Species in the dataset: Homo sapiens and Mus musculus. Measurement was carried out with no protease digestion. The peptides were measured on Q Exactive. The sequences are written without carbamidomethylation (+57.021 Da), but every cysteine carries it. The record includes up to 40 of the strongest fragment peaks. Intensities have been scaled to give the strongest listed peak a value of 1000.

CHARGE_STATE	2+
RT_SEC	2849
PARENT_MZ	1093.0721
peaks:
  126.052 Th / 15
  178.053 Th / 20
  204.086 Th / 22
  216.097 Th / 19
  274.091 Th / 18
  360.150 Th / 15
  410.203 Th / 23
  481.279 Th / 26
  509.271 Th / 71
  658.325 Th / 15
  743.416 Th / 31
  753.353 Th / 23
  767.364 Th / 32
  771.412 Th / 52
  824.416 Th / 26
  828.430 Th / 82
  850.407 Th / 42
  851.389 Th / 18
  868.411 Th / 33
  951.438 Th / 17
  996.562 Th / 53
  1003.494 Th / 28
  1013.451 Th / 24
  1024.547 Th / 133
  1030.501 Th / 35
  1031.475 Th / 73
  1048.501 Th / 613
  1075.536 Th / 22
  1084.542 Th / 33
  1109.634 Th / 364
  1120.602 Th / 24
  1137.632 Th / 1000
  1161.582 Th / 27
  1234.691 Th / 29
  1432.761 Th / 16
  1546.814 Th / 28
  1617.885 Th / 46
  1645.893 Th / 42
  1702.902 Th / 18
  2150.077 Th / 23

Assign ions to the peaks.
m/z 753.353: y7+
m/z 951.438: y9+ +PT
m/z 1048.501: y10+ +P
m/z 1161.582: y11+ +L
m/z 658.325: b6+
m/z 771.412: b7+ +L
m/z 828.430: b8+ +G
m/z 1024.547: b10+ +PV
m/z 1137.632: b11+ +L
m/z 1234.691: b12+ +P
m/z 1546.814: b15+ +PTN
m/z 1645.893: b16+ +V
m/z 1702.902: b17+ +G
m/z 1030.501: y10-H2O+
m/z 1031.475: y10-NH3+
m/z 1120.602: b11-NH3+
m/z 743.416: a7+
m/z 1109.634: a11+
m/z 1084.542: parent-NH3++
m/z 216.097: int TN
m/z 360.150: int GSNT
m/z 410.203: int PPTN
m/z 509.271: int PPTNV

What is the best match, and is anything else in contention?
- VRSSNNLGPVLPPTNVGSNTY-[Amidated] (0.99)